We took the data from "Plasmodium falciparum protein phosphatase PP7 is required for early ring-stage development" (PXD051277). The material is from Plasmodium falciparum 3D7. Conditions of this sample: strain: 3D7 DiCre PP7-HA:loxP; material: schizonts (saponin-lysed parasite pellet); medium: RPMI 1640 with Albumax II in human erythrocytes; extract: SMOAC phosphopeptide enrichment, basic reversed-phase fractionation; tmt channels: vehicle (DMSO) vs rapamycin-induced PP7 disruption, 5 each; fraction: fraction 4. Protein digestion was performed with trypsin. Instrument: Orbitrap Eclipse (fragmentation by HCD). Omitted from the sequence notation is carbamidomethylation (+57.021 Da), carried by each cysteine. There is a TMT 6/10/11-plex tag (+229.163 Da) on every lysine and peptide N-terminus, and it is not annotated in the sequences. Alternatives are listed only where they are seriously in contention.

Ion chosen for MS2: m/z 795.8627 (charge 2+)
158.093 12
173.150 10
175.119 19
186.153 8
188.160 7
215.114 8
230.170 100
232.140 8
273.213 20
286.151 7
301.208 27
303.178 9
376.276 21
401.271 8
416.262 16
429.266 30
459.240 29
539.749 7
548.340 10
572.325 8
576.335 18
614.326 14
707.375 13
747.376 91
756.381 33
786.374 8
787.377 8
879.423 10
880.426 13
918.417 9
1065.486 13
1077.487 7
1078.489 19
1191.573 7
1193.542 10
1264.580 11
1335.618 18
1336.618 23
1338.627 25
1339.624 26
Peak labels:
y1 +R: 175.12
y2 +G: 232.14
y3 +A: 303.18
y4 +L: 416.26
b1 +A: 301.21
b2 +Q: 429.27
b3 +F: 576.34
b4 +M: 707.38
b6 +GD: 879.42
y1-NH3: 158.09
y2-NH3: 215.11
y3-NH3: 286.15
y6-H3PO4: 614.33
y8-H3PO4: 786.37
b5-NH3: 747.38
b8-H3PO4: 1077.49
a1: 273.21
a2: 401.27
a3: 548.34
intact tag: 230.17
Matches:
  AQFMGDS(ph)ELAGR (confidence 0.99)
Elemental formula: C61[13C]4H105N17[15N]O24PS | Backbone bonds with an ion: 9 of 11 | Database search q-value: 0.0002 | Species: Plasmodium falciparum | Residues whose order the peaks leave open: G5-D6, S7-E8